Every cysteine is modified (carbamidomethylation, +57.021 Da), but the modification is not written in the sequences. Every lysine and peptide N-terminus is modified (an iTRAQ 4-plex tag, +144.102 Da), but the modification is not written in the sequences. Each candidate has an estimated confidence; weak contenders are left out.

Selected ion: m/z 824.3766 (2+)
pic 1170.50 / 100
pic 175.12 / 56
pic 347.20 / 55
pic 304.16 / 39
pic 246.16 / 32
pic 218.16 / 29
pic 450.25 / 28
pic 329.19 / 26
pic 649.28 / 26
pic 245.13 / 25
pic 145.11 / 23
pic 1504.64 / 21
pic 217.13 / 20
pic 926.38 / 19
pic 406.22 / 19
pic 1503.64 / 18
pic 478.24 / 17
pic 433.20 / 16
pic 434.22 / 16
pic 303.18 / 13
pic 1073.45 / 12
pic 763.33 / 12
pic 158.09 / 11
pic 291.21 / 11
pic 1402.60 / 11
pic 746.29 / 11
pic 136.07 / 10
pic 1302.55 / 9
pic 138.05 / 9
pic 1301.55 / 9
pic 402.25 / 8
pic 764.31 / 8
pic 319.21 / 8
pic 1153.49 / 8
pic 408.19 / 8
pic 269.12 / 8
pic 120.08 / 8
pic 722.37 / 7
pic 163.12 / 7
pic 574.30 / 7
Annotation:
| m/z | ion |
|---|---|
| 175.12 | y1 |
| 304.16 | y2 |
| 433.20 | y3 |
| 649.28 | y5 |
| 763.33 | y6 |
| 926.38 | y7 |
| 1073.45 | y8 |
| 1170.50 | y9 |
| 1301.55 | y10 |
| 1402.60 | y11 |
| 246.16 | b1 |
| 347.20 | b2 |
| 478.24 | b3 |
| 722.37 | b5 |
| 158.09 | y1-NH3 |
| 746.29 | y6-NH3 |
| 1153.49 | y9-NH3 |
| 329.19 | b2-H2O |
| 218.16 | a1 |
| 319.21 | a2 |
| 450.25 | a3 |
| 217.13 | internal PF-CO |
| 245.13 | internal PF |
| 408.19 | internal PFY |
| 120.08 | immonium F |
| 136.07 | immonium Y |
| 145.11 | tag ion |
| 1302.55 | y10 iso1 |
Candidates, best first:
* TTMPFYNSEEER, probability 0.99
Modified residues: only the fixed ones
Elemental formula: C68[13C]3H106N17[15N]O25S
Theoretical neutral mass: 1646.7368 Da
Cleavages seen: 10 of 11
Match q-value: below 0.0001
Source protein: Zinc finger, MYND domain containing 12 (Zmynd12, A2BGJ5)
Protein's organism: Mus musculus
Measured neutral mass: 1646.739 Da
Order taken from the database: S8-E9

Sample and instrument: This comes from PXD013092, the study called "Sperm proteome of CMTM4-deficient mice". The sample derives from Mus musculus. Sample details: material: sperm; itraq mix: Cmtm4 knockout and wild type. The digesting enzyme was trypsin. Spectrometer: Q Exactive.